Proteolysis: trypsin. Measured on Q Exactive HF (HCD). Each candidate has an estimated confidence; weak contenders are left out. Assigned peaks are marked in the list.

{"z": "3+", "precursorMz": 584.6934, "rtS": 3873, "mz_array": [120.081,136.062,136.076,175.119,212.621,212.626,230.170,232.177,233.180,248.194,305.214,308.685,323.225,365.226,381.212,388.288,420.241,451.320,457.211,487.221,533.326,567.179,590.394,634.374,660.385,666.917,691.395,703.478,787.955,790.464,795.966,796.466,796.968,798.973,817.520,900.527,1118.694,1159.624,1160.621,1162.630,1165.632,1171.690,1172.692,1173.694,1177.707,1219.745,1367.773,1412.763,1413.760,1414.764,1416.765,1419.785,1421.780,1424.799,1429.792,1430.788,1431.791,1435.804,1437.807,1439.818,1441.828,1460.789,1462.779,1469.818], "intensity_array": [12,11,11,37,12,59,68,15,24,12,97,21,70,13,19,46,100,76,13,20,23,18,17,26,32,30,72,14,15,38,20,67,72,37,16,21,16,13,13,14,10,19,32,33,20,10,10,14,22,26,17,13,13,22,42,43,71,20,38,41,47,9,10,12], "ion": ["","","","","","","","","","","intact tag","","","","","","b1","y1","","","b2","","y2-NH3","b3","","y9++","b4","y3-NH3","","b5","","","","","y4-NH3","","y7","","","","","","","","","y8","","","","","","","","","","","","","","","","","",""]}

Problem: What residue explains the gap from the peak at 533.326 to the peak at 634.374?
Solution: Taking the difference yields 101.048, in agreement with threonine (T), residue mass 101.048.

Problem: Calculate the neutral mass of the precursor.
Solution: Neutral mass = 3 × (m/z − 1.00728) = 1751.058 Da.

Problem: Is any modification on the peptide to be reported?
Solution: Yes, the peptide is modified: a TMTpro tag on the N-terminus and a TMTpro tag on K10.

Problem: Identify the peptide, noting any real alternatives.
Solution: [TMTpro]-DLTGVQNLRK[TMTpro] 0.99